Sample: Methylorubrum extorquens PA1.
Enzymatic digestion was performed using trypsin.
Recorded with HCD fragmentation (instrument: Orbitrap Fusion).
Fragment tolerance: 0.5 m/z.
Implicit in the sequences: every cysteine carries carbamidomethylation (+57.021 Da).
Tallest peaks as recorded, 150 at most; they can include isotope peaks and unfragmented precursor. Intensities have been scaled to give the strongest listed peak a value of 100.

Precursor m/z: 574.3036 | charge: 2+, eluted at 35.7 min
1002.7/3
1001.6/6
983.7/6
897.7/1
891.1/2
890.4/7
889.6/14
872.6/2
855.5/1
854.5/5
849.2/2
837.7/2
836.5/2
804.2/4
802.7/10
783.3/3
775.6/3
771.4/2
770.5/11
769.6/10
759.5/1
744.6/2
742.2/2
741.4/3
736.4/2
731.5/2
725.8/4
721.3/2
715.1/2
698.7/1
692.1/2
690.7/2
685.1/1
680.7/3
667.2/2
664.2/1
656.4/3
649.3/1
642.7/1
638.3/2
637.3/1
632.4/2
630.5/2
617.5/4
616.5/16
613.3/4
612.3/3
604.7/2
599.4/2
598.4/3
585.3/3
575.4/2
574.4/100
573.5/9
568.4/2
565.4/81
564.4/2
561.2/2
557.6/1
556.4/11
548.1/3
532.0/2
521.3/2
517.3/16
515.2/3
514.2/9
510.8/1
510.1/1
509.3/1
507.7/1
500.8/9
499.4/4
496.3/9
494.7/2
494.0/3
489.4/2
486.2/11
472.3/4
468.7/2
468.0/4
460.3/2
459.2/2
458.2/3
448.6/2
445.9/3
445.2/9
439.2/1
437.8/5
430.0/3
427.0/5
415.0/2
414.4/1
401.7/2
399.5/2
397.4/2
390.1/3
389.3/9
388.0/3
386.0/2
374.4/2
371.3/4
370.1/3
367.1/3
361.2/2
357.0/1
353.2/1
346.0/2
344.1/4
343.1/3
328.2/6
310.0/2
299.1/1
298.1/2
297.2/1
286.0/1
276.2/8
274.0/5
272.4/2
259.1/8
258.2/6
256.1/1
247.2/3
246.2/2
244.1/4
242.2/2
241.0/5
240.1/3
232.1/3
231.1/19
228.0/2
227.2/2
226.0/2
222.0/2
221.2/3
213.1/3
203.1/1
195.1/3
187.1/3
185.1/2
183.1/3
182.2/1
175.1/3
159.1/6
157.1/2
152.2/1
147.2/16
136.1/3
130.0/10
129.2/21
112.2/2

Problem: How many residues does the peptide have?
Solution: Residue count: 9.

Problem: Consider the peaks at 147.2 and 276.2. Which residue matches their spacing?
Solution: The difference is 129.0, which corresponds to glutamate (E), residue mass 129.0.

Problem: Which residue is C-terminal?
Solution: Lysine (K).

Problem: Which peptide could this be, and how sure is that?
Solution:
#1 EESWVKLEK (prob. 0.99)

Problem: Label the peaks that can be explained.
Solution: 129.2 (y1-H2O); 147.2 (y1); 159.1 (immonium W); 231.1 (a2); 258.2 (y2-H2O); 259.1 (b2); 276.2 (y2); 328.2 (b3-H2O); 389.3 (y3); 390.1 (y3 M+1); 445.2 (y7++); 500.8 (y8-H2O++); 514.2 (b4-H2O); 515.2 (b4-H2O M+1); 517.3 (y4); 565.4 (prec-H2O++); 598.4 (y5-H2O); 613.3 (b5-H2O); 616.5 (y5); 617.5 (y5 M+1); 741.4 (b6-H2O); 742.2 (b6-H2O M+1); 802.7 (y6); 854.5 (b7-H2O); 889.6 (y7)

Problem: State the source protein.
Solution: 30S ribosomal protein S1 (rpsA, A0A1S1P200), residues 102 to 110.

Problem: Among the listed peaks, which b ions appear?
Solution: b2.

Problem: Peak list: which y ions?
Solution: y1, y2, y3, y4, y5, y6 and y7.

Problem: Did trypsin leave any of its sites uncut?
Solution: 1, namely after K6.